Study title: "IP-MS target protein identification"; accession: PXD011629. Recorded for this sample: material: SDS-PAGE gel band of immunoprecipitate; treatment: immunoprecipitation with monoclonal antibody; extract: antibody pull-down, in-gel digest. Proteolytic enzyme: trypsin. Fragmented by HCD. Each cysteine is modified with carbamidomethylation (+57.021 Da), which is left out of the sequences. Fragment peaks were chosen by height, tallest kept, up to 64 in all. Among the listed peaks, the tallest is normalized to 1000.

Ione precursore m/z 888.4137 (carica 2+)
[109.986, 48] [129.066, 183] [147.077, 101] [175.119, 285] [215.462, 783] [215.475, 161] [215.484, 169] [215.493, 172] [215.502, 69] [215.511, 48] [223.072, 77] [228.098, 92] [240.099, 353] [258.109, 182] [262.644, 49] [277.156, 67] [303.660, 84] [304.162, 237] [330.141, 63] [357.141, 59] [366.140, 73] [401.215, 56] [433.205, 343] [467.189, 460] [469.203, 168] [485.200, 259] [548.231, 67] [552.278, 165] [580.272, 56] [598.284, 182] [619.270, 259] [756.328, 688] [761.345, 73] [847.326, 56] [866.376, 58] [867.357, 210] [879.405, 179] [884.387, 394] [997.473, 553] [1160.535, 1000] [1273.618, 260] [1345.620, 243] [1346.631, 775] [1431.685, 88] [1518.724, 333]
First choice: EQSGTIYLQHADEER [99%]
Theoretical neutral mass: 1774.8122 Da | Precursor mass error: +0.4 ppm | Share of listed intensity explained: 59% | Taxon: Homo sapiens | Residues whose order the peaks leave open: E1-Q2, G4-T5
Assigned peaks:
175.119	y1
304.162	y2
433.205	y3
548.231	y4
619.270	y5
756.328	y6
884.387	y7
997.473	y8
1160.535	y9
1273.618	y10
1431.685	y12
1518.724	y13
258.109	b2
866.376	y7-H2O
867.357	y7-NH3
240.099	b2-H2O
485.200	b5-H2O
598.284	b6-H2O
761.345	b7-H2O
879.405	parent-H2O²⁺
277.156	internal IY